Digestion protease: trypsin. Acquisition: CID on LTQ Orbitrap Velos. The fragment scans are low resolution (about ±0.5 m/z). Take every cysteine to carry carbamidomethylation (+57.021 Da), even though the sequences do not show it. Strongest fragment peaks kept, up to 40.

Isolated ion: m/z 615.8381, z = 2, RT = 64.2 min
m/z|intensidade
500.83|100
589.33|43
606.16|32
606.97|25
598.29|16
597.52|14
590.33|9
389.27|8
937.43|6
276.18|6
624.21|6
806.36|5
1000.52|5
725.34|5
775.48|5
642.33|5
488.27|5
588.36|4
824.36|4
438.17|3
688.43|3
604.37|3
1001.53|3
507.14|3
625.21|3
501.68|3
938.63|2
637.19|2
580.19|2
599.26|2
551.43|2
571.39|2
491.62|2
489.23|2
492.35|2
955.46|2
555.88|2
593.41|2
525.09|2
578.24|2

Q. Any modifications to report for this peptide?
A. No, there is none to report.

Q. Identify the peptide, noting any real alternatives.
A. ETPQSVTVITR
Match confidence: confident

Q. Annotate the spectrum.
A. 500.83 is y9(2+) | 589.33 is y5 | 590.33 is y5 13C | 389.27 is y3 | 937.43 is b9-H2O | 276.18 is y2 | 624.21 is b6-H2O | 1000.52 is y9 | 725.34 is b7-H2O | 775.48 is y7 | 642.33 is b6 | 488.27 is y4 | 824.36 is b8-H2O | 438.17 is b4-H2O | 688.43 is y6 | 1001.53 is y9 13C | 551.43 is y10(2+) | 571.39 is y5-H2O | 489.23 is y4 13C | 955.46 is b9

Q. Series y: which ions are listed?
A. y2, y3, y4, y5, y6, y7, y9 and y10.

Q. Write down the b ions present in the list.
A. b6 and b9.

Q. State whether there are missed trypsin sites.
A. None present.

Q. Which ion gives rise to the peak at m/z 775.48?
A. The peak at m/z 775.48 is y7: the last 7 residues (SVTVITR), charge 1+.